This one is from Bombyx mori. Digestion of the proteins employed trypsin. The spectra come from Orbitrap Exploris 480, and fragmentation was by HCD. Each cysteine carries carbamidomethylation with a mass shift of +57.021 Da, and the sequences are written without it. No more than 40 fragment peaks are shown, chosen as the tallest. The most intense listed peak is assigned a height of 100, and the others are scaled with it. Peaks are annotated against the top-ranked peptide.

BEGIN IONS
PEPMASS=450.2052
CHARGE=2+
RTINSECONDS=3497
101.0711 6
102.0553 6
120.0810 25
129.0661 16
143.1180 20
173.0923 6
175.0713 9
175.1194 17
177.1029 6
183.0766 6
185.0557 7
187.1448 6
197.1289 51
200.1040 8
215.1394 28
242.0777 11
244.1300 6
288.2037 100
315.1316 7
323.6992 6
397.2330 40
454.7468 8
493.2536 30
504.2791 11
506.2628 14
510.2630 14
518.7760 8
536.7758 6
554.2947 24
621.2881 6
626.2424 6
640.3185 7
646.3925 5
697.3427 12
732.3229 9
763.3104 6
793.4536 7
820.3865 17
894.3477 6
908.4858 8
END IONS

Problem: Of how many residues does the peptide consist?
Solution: It contains 9 residues.

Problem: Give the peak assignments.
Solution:
  175.1194 y1
  493.2536 y5
  640.3185 y6
  697.3427 y7
  185.0557 b2-H2O
  242.0777 b3-H2O
  175.0713 a2
  120.0810 F immonium

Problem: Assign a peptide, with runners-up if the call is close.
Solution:
- DSGFGGFGR (confidence 99%)